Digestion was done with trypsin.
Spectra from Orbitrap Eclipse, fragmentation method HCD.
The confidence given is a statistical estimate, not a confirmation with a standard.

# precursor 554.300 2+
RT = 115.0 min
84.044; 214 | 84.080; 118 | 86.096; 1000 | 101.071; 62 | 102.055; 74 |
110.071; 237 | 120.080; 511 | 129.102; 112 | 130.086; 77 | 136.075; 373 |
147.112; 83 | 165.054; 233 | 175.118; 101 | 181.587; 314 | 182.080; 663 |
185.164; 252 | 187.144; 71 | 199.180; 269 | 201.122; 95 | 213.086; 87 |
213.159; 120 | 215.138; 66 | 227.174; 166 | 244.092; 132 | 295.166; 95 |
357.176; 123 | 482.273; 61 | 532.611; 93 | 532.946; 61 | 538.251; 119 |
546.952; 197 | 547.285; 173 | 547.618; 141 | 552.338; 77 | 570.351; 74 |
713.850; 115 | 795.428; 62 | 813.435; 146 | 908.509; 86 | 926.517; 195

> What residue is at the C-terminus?
Residue: tyrosine (Y).

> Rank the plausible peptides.
LLETIDQLY (confidence 0.98)

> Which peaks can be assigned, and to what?
84.044,imm. E-H2O
86.096,imm. L/I
101.071,imm. Q
102.055,imm. E
136.075,imm. Y
182.080,y1+
187.144,internal-TI-CO
199.180,a2+
215.138,internal-TI
227.174,b2+
244.092,internal-DQ
295.166,y2+
357.176,internal-IDQ
538.251,y4+
552.338,b5-H2O+
570.351,b5+
795.428,b7-H2O+
813.435,b7+
908.509,b8-H2O+
926.517,b8+

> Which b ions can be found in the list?
b2, b5, b7 and b8.

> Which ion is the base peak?
It is imm. L/I at m/z 86.096: the immonium ion of leucine or isoleucine.